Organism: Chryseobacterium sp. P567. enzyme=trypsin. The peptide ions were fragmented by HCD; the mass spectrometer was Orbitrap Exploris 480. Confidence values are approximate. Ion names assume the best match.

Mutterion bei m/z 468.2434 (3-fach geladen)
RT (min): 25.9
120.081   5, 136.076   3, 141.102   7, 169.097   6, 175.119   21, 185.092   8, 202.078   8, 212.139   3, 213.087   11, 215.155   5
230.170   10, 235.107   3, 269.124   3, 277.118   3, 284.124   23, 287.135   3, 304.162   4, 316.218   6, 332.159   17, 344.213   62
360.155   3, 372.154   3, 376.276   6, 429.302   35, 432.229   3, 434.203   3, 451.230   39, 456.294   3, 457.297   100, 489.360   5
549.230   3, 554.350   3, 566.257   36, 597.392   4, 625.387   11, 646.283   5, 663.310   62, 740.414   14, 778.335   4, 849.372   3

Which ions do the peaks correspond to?
175.119 [y1 +R], 304.162 [y2 +E], 451.230 [y3 +F], 566.257 [y4 +D], 663.310 [y5 +P], 332.159 [y5^2+], 778.335 [y6 +D], 849.372 [y7 +A], 344.213 [b1 +(tmt)-N], 457.297 [b2 +I], 554.350 [b3 +P], 625.387 [b4 +A], 740.414 [b5 +D], 287.135 [y2-NH3], 434.203 [y3-NH3], 549.230 [y4-NH3], 646.283 [y5-NH3], 316.218 [a1], 429.302 [a2], 597.392 [a4], 141.102 [int PA-CO], 169.097 [int PA], 185.092 [int DP-CO], 213.087 [int DP], 277.118 [int FE], 284.124 [int PAD], 360.155 [int PDF], 120.081 [Imm-F], 230.170 [whole tag]

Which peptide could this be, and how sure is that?
(tmt)-NIPADPDFER (0.99)